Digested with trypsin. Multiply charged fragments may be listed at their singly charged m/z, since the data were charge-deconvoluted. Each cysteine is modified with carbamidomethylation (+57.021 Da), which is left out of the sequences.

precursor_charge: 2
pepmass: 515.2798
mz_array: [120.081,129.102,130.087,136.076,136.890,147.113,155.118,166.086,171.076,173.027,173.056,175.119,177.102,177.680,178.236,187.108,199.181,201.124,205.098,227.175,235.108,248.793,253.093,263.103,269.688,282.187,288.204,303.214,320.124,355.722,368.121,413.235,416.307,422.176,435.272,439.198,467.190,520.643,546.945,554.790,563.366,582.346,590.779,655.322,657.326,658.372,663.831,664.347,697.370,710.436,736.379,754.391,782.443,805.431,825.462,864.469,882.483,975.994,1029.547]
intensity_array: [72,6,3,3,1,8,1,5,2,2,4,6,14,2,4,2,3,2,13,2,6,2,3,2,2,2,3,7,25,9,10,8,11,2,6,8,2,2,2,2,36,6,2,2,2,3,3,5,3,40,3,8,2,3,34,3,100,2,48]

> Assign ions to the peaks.
y7 at 882.483, Imm-F at 120.081, p at 1029.547, y5 at 710.436, y4 at 563.366, y6 at 825.462, b3 at 320.124, a2 at 177.102, b2 at 205.098, y5²⁺ at 355.722, y1 at 147.113, y6²⁺ at 413.235, a4 at 439.198, y2 at 303.214, internal DF-CO at 235.108, y1-H2O at 129.102, internal GD at 173.056, y1-NH3 at 130.087, y7-H2O at 864.469, b4 at 467.190, internal DF at 263.103, y4²⁺ at 282.187

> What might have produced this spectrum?
- FGDFFIRK | 99%

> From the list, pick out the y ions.
y1, y2, y4, y5, y6 and y7.

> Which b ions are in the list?
b2, b3 and b4.

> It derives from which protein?
Eukaryotic translation initiation factor 3 subunit L (LOC118272766, A0A2H1X138, Spodoptera frugiperda), residues 520 to 527 (shared; other genes: 1).

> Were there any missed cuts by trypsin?
missed=1; after R7.